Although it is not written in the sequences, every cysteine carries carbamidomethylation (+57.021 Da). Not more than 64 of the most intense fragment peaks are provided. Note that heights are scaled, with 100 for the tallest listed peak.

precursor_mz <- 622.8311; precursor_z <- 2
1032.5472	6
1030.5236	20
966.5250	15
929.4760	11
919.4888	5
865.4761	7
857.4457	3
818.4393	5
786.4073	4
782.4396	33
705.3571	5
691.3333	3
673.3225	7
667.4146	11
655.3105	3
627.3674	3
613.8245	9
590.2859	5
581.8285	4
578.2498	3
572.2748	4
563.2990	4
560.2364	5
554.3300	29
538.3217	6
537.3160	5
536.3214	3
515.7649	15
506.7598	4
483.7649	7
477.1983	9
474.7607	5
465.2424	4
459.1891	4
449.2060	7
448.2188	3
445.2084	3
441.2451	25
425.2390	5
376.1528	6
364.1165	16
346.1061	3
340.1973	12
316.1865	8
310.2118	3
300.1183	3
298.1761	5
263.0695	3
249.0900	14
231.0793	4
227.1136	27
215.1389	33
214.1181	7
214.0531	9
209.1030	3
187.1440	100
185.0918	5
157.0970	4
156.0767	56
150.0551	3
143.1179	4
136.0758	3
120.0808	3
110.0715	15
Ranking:
* TLTM[Oxidation]DILTLAH (confidence 0.99)
PTMs: oxidation on M4; Mass error: -0.5 ppm; Explained intensity: 81%; Cleavages seen: 9 of 10; Source protein: Mucin-20 (MUC20, Q8N307); Protein positions: 154-164; Organism: Homo sapiens; Precursor neutral mass: 1243.648 Da; Residues the ladder does not order: T1-L2
Explained peaks: 110.0715 -> immonium H, 156.0767 -> y1+, 187.1440 -> a2+, 209.1030 -> y2-H2O+, 215.1389 -> b2+, 227.1136 -> y2+, 231.0793 -> internal TM[Oxidation]-H2O, 249.0900 -> internal TM[Oxidation], 263.0695 -> internal M[Oxidation]D, 298.1761 -> b3-H2O+, 316.1865 -> b3+, 340.1973 -> y3+, 346.1061 -> internal TM[Oxidation]D-H2O, 364.1165 -> internal TM[Oxidation]D, 376.1528 -> internal M[Oxidation]DI, 441.2451 -> y4+, 445.2084 -> b4-H2O+, 465.2424 -> y8++, 477.1983 -> internal LTM[Oxidation]D, 483.7649 -> y9-CH4SO++, 506.7598 -> y9-H2O++, 515.7649 -> y9++, 536.3214 -> y5-H2O+, 554.3300 -> y5+, 560.2364 -> b5-H2O+, 563.2990 -> y10-H2O++, 578.2498 -> b5+, 613.8245 -> prec-H2O++, 667.4146 -> y6+, 673.3225 -> b6-H2O+, 691.3333 -> b6+, 782.4396 -> y7+, 786.4073 -> b7-H2O+, 865.4761 -> y8-CH4SO+, 929.4760 -> y8+, 966.5250 -> y9-CH4SO+, 1030.5236 -> y9+

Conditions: The sample was taken from Homo sapiens. Peptides were fragmented with HCD.